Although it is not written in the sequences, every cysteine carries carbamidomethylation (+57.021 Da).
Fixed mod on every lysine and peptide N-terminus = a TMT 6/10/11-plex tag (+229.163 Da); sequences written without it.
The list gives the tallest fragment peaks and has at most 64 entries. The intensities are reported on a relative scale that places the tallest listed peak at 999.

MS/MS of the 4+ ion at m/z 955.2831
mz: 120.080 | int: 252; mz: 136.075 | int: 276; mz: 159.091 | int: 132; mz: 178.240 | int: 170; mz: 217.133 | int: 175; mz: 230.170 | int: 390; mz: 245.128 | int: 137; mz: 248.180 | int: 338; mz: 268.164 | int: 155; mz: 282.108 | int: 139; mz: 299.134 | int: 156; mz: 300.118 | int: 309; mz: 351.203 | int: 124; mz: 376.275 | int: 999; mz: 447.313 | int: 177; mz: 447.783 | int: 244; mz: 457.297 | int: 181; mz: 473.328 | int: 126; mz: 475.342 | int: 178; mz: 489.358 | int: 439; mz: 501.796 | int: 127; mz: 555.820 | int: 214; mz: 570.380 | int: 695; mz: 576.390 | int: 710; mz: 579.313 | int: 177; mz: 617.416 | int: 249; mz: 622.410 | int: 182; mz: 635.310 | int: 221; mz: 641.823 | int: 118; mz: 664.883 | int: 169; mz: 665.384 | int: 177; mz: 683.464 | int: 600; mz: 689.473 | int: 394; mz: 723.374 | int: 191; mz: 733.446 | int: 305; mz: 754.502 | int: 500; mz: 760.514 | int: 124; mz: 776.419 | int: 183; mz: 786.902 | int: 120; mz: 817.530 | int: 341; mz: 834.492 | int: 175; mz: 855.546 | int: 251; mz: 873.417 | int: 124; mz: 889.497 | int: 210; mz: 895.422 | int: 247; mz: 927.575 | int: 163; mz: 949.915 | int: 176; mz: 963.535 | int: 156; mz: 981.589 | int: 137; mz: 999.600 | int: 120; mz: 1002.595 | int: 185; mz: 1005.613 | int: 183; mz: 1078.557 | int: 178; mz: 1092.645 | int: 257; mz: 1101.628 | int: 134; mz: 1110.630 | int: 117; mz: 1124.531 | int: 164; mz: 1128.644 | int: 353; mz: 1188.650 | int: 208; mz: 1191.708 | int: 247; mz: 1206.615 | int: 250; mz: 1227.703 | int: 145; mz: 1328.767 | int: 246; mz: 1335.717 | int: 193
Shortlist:
1) NILIATGSEVTPFPGITIDEDTIVSSTGALSLK - 0.99
Modified residues: only the fixed ones
Elemental formula: C165[13C]8H287N37[15N]2O56
Calculated mass: 3817.1018 Da
Error: +0.4 ppm
Matched intensity: 53%
Backbone bonds with an ion: 18 of 32
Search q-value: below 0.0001
Protein match: Dihydrolipoyl dehydrogenase (DLD, A0ABI7X6D9)
Position in protein: 178-210
Species: Felis catus
Observed mass: 3817.103 Da
Assigned peaks:
120.08 immonium F
217.13 internal PF-CO
230.17 whole tag
245.13 internal PF
268.16 internal PGI
376.28 y1
457.30 b2
489.36 y2
570.38 b3
576.39 y3
683.46 b4
689.47 y4
754.50 b5
760.51 y5
817.53 y6
855.55 b6
981.59 b8-H2O
999.60 b8
1005.61 y8
1092.65 y9
1110.63 b9-H2O
1128.64 b9
1191.71 y10
1227.70 b10
1328.77 b11

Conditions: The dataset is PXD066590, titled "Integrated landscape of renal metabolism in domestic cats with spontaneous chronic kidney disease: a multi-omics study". Sample: Felis catus. Sample details: material: kidney cortex. Enzymatic digestion was performed using trypsin. Instrument used: Orbitrap Fusion Lumos.